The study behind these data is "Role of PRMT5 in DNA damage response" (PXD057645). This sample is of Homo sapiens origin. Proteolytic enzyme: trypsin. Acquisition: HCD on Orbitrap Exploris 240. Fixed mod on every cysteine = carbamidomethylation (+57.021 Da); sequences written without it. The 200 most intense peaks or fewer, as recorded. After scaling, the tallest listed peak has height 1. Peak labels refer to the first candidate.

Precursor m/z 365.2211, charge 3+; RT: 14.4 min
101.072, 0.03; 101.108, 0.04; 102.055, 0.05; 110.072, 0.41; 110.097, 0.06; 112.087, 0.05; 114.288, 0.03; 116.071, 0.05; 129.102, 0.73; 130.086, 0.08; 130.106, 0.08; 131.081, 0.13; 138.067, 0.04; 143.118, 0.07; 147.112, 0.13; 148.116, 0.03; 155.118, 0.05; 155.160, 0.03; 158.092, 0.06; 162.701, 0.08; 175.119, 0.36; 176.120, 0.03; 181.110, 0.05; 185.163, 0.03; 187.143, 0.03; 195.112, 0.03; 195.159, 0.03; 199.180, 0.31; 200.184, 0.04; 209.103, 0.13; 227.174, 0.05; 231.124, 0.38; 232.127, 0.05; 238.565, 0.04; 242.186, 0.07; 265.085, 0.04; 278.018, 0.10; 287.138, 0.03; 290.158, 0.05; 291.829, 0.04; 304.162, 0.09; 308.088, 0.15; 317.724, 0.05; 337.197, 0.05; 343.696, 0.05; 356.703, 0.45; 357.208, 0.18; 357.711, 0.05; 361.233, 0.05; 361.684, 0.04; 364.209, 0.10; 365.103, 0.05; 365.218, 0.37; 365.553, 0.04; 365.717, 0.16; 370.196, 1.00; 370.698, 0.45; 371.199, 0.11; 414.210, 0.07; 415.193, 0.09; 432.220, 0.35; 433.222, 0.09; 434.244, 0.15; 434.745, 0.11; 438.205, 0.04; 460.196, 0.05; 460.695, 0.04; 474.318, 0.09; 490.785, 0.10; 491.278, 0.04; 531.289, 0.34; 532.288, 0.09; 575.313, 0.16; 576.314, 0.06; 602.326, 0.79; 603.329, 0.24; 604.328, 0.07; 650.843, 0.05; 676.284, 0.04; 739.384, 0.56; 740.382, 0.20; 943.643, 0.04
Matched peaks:
175.119: y1
304.162: y2
432.220: y3
531.289: y4
602.326: y5
739.384: y6
370.196: y6^2
434.244: y7^2
490.785: y8^2
227.174: b2
158.092: y1-17
287.138: y2-17
414.210: y3-18
415.193: y3-17
361.684: y6-17^2
474.318: b4-18
199.180: a2
365.218: parent^3
181.110: int. HA-28
209.103: int. HA
242.186: int. IK
337.197: int. KHA
101.072: imm(Q)
101.108: imm(K)
102.055: imm(E)
110.072: imm(H)
112.087: imm(R-17)
176.120: y1+i
200.184: a2+i
365.553: parent^3+i
370.698: y6^2+i
371.199: y6^2+2i
433.222: y3+i
434.745: y7^2+i
532.288: y4+i
603.329: y5+i
604.328: y5+2i
740.382: y6+i
Top candidate: LIKHAVQER - high, 99%
Molecular formula: C48H84N16O13
Matched intensity: 63%
From protein: 116 kDa U5 small nuclear ribonucleoprotein component (EFTUD2, Q15029)
Location: 242-250
Precursor neutral mass: 1092.641 Da
Residues the ladder does not order: none